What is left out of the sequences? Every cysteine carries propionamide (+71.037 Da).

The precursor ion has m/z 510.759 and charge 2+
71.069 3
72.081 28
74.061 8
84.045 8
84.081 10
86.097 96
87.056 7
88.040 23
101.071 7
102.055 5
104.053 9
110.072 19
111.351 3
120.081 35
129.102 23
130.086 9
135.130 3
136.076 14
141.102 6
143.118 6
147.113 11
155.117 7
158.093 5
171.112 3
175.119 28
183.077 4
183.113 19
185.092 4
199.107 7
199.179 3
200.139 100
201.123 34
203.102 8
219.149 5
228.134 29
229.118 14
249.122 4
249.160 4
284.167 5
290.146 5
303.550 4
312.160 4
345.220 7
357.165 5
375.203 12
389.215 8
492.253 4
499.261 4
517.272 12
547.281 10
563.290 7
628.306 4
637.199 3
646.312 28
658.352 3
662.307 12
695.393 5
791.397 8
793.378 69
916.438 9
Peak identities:
y1 +R	175.119
y2 +D	290.146
y3 +V	389.215
y4 +Q	517.272
y5 +E	646.312
y6 +F	793.378
b2 +NL	228.134
b3 +F	375.203
y1-NH3	158.093
y4-H2O	499.261
y5-H2O	628.306
a1	87.056
a2	200.139
V immonium	72.081
E-H2O immonium	84.045
L/I immonium	86.097
D immonium	88.040
Q immonium	101.071
E immonium	102.055
F immonium	120.081
Proposed peptide: NLFEQVDR
How sure: 0.99
Modified residues: none; Molecular formula: C44H69N13O15; Explained intensity: 61%; Residues whose order the peaks leave open: N1-L2

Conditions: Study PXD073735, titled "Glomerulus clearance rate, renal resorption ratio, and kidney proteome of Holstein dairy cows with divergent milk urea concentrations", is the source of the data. Taxonomy: Bos taurus. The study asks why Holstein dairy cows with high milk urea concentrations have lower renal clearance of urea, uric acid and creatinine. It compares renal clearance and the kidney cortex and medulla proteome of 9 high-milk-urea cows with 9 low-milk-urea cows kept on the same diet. Experimental condition: strain: German Holstein; material: kidney cortex and medulla; medium: total mixed ration, 15% crude protein. The proteins had been digested by trypsin. Instrument = Q Exactive HF.